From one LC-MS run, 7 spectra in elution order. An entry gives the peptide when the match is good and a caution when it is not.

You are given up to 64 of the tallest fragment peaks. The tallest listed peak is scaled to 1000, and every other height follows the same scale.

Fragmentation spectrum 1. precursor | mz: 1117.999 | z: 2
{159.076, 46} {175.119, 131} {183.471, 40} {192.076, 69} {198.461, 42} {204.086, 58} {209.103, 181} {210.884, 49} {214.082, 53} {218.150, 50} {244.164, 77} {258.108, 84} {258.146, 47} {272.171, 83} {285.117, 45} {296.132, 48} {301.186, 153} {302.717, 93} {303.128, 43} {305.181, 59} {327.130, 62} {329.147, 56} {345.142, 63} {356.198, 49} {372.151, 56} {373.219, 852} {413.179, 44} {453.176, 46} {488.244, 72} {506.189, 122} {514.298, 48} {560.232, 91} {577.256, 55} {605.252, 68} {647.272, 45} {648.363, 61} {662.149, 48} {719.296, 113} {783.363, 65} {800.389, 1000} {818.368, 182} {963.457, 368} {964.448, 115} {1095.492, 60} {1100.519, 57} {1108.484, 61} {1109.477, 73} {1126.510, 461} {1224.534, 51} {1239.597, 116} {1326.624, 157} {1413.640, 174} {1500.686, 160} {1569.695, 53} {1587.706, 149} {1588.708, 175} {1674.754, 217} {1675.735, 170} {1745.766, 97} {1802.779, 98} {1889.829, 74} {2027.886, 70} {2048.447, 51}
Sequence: AGESSGASSSSSIYYPSQDPTR selected as M+1 [99%]
PTMs: none | Explained intensity: 64% | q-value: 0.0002 | Species: Caenorhabditis elegans | Residues the ladder does not order: A1-E3, S5-G6, P16-Q18, P20-T21
What each peak is: {"159.076": "int. AS", "175.119": "y_1", "258.108": "b_3", "303.128": "int. SSGA", "327.130": "b_4-H2O", "345.142": "b_4", "356.198": "y_3-NH3", "373.219": "y_3", "488.244": "y_4", "560.232": "b_7", "647.272": "b_8", "783.363": "y_7-NH3", "800.389": "y_7", "963.457": "y_8", "1108.484": "b_13", "1109.477": "y_9-NH3", "1126.510": "y_9", "1239.597": "y_10", "1326.624": "y_11", "1413.640": "y_12", "1500.686": "y_13", "1569.695": "y_14-H2O", "1587.706": "y_14", "1588.708": "y_14 iso1", "1674.754": "y_15", "1745.766": "y_16", "1889.829": "y_18"}

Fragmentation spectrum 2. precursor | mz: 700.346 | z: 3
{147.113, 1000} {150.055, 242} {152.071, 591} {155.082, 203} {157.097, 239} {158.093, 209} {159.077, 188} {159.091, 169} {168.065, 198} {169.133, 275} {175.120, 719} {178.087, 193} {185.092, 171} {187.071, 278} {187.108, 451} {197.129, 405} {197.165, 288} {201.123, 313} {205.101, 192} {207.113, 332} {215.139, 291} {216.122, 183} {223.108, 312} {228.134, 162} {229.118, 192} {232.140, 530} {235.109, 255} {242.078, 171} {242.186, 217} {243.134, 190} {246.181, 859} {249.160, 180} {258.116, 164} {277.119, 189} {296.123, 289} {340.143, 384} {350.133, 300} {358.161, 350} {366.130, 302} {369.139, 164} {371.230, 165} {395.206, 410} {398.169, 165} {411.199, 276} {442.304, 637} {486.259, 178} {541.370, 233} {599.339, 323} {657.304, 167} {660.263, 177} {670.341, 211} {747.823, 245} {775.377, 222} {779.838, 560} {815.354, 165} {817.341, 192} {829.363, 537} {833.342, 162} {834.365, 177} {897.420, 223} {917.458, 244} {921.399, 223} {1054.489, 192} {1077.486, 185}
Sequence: KLEDIC(+57.02)PSTHN(+0.98)M(+15.99)DVPVVK [60%]
What each peak is: {"147.113": "y_1", "242.186": "b_2", "246.181": "y_2", "358.161": "int. LED", "371.230": "b_3", "442.304": "y_4", "486.259": "b_4", "541.370": "y_5", "599.339": "b_5", "779.838": "b_13^2", "829.363": "b_14^2"}

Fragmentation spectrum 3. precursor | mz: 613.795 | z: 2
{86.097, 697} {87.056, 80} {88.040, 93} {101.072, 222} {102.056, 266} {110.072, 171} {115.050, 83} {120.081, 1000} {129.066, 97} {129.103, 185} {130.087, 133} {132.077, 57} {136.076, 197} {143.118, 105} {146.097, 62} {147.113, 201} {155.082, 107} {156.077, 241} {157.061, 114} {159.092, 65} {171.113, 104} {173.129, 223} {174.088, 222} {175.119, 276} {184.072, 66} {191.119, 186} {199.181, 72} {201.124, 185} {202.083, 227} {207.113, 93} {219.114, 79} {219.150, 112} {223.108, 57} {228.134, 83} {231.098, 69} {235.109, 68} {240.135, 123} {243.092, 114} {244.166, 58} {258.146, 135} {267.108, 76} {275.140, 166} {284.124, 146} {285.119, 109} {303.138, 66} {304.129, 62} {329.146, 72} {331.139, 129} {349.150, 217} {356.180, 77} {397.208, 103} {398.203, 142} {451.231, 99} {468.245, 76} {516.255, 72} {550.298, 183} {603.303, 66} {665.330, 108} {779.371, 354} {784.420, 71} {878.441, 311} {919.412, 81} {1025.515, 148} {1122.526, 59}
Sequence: NSFVNDVFER [99%]
PTMs: none | Explained intensity: 40% | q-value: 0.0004 | Residues the ladder does not order: N1-S2, F8-E9
What each peak is: {"87.056": "a_1", "88.040": "imm. D", "102.056": "imm. E", "120.081": "imm. F", "174.088": "a_2", "175.119": "y_1", "184.072": "b_2-H2O", "202.083": "b_2", "329.146": "int. VND", "331.139": "b_3-H2O", "349.150": "b_3", "451.231": "y_3", "550.298": "y_4", "665.330": "y_5", "779.371": "y_6", "878.441": "y_7", "1025.515": "y_8"}

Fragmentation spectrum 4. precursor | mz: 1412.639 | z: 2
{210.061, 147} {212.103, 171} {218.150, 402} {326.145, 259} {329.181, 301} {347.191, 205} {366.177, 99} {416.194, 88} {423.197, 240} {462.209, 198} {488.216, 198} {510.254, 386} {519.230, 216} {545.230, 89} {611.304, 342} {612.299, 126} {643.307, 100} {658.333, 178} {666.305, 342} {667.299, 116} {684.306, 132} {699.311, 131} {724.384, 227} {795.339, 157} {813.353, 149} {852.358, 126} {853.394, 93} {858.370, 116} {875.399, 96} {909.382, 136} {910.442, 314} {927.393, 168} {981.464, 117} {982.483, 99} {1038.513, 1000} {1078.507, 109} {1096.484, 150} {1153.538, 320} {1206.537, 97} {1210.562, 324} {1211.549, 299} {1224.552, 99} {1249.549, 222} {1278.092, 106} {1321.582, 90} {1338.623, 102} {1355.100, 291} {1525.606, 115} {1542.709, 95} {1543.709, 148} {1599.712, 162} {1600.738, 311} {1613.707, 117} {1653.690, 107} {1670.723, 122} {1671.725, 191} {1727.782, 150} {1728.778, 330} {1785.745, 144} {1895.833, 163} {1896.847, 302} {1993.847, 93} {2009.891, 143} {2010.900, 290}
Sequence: GGPGGPGGFEGGPAGAGGFQGN(+0.98)GAGELTYEAK selected as M+2 [90%]
PTMs: deamidation on N22 | Explained intensity: 64% | Species: Caenorhabditis elegans | Residues the ladder does not order: G1-P3, G7-F9, P13-A14, G15-A16, G18-F19, G23-A24, G25-E26, A31-K32
What each peak is: {"212.103": "b_3", "218.150": "y_2", "326.145": "b_5", "329.181": "y_3-H2O", "347.191": "y_3", "366.177": "int. PGGPG", "423.197": "b_6", "462.209": "b_7-H2O", "488.216": "int. PGGFE", "510.254": "y_4", "519.230": "b_8-H2O", "611.304": "y_5", "666.305": "b_9-H2O", "684.306": "b_9", "724.384": "y_6", "795.339": "b_10-H2O", "813.353": "b_10", "852.358": "b_11-H2O", "909.382": "b_12-H2O", "910.442": "y_8", "927.393": "b_12", "1038.513": "y_10", "1153.538": "y_11", "1210.562": "y_12", "1321.582": "y_13-NH3", "1338.623": "y_13", "1542.709": "y_15", "1543.709": "y_15 iso1", "1599.712": "y_16", "1727.782": "y_18", "1728.778": "y_18 iso1", "2009.891": "y_22", "2010.900": "y_22 iso1"}

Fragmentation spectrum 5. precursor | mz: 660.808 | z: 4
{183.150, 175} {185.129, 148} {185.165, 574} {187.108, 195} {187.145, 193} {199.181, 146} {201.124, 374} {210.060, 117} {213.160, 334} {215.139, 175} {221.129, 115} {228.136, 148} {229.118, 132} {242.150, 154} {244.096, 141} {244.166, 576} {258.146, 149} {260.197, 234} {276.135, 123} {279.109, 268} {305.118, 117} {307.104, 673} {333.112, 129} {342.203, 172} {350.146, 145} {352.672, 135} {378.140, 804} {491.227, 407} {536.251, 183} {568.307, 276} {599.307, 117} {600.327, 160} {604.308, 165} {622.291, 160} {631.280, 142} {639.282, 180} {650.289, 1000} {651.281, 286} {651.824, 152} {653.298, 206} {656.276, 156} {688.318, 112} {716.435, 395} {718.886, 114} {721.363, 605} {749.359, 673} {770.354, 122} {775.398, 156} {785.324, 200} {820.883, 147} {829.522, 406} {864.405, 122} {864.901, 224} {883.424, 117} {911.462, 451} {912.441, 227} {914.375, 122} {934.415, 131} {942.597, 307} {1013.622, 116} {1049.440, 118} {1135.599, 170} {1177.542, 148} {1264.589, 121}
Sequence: SREYNVYSTFQSHEPEFDYLK selected as M+1 [99%]
PTMs: none | Explained intensity: 30% | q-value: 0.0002 | Species: Caenorhabditis elegans | Residues the ladder does not order: S1-Y4, F10-Q11, H13-E14, P15-Y19, L20-K21
What each peak is: {"260.197": "y_2", "491.227": "b_8-H2O^2", "536.251": "b_4", "622.291": "a_5", "650.289": "b_5", "688.318": "b_11^2", "721.363": "a_6", "749.359": "b_6", "770.354": "y_12^2", "820.883": "y_13^2", "864.405": "y_14^2", "864.901": "b_14^2", "911.462": "y_7", "1177.542": "y_9", "1264.589": "y_10"}

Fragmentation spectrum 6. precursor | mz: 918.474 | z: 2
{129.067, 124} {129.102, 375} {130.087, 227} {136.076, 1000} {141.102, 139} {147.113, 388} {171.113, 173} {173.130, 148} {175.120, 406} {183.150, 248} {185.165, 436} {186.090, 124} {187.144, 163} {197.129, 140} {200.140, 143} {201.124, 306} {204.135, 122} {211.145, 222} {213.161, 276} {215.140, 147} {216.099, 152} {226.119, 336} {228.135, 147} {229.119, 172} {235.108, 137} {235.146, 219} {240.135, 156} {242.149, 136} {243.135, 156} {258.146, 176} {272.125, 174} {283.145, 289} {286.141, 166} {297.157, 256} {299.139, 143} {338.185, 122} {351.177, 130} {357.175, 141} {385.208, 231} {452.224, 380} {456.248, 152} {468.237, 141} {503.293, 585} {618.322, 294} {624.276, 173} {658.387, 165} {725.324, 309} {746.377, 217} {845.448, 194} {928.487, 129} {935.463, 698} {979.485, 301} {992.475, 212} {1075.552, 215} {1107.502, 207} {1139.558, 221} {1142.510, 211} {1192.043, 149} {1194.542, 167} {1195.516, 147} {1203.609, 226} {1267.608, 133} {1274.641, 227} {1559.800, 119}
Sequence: IVGDLAQFM(+15.99)VQN(+0.98)NLTR [95%]
PTMs: oxidation on M9 and deamidation on N12 | Explained intensity: 30% | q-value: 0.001 | Species: Caenorhabditis elegans | Residues the ladder does not order: I1-V2, G3-D4, L5-A6, N13-T15
What each peak is: {"175.120": "y_1", "185.165": "a_2", "213.161": "b_2", "272.125": "int. VGD", "286.141": "int. GDL", "357.175": "int. GDLA", "385.208": "b_4", "503.293": "y_4", "618.322": "y_5", "746.377": "y_6", "845.448": "y_7", "928.487": "y_8-CH4SO", "992.475": "y_8", "1075.552": "y_9-CH4SO", "1139.558": "y_9", "1203.609": "y_10-CH4SO", "1267.608": "y_10", "1274.641": "y_11-CH4SO"}

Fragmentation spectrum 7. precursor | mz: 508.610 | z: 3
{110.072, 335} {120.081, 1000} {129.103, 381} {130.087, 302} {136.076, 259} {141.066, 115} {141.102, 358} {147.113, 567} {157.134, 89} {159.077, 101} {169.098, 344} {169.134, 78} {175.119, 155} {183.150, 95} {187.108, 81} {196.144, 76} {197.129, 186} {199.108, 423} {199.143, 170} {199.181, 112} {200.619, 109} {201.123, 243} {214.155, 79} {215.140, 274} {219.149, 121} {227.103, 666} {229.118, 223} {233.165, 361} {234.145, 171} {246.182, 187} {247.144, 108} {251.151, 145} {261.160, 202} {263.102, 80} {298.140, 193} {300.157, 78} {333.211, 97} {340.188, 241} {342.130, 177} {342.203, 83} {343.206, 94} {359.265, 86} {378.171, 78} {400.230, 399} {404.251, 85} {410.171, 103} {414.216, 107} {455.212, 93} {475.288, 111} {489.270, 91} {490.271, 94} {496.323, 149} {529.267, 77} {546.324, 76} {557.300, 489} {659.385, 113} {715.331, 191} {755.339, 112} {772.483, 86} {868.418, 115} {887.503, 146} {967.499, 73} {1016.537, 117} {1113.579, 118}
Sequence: APELPEDLYHLVK [99%]
PTMs: none | Explained intensity: 41% | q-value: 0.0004 | Species: Caenorhabditis elegans | Residues the ladder does not order: A1-P2
What each peak is: {"110.072": "imm. H", "129.103": "y_1-H2O", "130.087": "y_1-NH3", "136.076": "imm. Y", "141.102": "a_2", "147.113": "y_1", "169.098": "b_2", "246.182": "y_2", "298.140": "b_3", "340.188": "int. PEL", "342.130": "int. PED", "359.265": "y_3", "414.216": "int. LYH", "455.212": "int. LPED", "490.271": "b_5-H2O", "496.323": "y_4", "557.300": "y_9^2", "659.385": "y_5", "755.339": "int. PEDLYH", "772.483": "y_6", "887.503": "y_7", "1016.537": "y_8", "1113.579": "y_9"}

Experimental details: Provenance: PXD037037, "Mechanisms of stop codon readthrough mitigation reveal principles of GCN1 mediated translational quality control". The study's record names Caenorhabditis elegans and Homo sapiens. Proteins were proteolysed with trypsin. Recorded with HCD fragmentation (instrument: Q Exactive HF).